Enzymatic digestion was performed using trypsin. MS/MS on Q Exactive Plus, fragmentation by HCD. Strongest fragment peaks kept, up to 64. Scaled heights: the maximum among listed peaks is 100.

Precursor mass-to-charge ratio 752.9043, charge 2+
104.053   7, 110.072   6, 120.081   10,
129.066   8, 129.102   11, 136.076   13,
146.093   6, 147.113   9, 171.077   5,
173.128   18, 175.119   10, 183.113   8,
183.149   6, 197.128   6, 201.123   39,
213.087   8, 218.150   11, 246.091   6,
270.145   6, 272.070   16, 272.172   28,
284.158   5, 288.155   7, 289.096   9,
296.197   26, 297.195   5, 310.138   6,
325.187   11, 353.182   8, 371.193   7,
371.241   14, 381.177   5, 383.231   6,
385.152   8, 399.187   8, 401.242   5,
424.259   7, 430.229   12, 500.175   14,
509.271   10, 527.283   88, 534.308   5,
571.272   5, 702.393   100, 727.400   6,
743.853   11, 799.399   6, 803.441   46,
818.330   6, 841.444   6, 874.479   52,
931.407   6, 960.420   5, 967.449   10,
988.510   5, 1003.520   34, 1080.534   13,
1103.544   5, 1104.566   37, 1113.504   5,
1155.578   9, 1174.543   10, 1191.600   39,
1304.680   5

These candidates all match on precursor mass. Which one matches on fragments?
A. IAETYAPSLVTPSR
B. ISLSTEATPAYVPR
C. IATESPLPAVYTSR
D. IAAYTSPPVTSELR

Candidate B: ISLSTEATPAYVPR.

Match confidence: 99%
Peak identities: 136.08 (immonium Y) | 173.13 (a2) | 175.12 (y1) | 183.11 (b2-H2O) | 197.13 (int VP) | 201.12 (b2) | 270.15 (int ATP) | 272.17 (y2) | 288.16 (int SLS) | 296.20 (b3-H2O) | 371.24 (y3) | 383.23 (b4-H2O) | 399.19 (int EATP) | 401.24 (b4) | 534.31 (y4) | 702.39 (y6) | 803.44 (y7) | 874.48 (y8) | 1003.52 (y9) | 1104.57 (y10) | 1191.60 (y11) | 1304.68 (y12)